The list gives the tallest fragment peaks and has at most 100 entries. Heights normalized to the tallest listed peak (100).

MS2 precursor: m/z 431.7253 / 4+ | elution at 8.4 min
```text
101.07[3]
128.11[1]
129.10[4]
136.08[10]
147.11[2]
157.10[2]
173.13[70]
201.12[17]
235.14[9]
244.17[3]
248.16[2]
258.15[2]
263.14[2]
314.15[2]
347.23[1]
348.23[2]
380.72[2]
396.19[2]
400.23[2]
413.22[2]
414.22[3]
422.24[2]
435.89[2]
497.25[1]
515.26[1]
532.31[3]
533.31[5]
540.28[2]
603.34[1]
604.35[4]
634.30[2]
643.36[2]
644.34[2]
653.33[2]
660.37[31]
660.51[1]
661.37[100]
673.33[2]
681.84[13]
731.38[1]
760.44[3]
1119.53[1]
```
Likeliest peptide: VYVGPEHNQEAQKPK
Estimated confidence: probable
Also possible: n/a
PTMs: none
Molecular formula: C76H118N22O24
Share of listed intensity explained: 17%
From protein: Large ribosomal subunit protein uL13 (rplM, F0RC30)
Organism: Cellulophaga lytica
Precursor neutral mass: 1722.872 Da
Residues the ladder does not order: V1-Y2, P5-E6, H7-K13
Peak assignments:
Q immonium: 101.07
y1-18: 129.10
Y immonium: 136.08
y1: 147.11
a2: 235.14
y2: 244.17
b2: 263.14
y11^3+: 435.89
y9^2+: 540.28
y11^2+: 653.33
y12-17^2+: 673.33
y12^2+: 681.84
y13^2+: 731.38
Probable second peptide in the scan: TVGAGQVTK (2+, m/z 430.75): b2 201.12, y2 248.16, b3 258.15, y3 347.23, y5 532.31, y6 603.34, y7 660.37

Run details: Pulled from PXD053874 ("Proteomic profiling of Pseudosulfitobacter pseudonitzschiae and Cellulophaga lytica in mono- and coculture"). Organisms in this study: Cellulophaga lytica and Pseudosulfitobacter pseudonitzschiae. enzyme=trypsin. The spectra come from Orbitrap Exploris 480, and fragmentation was by HCD.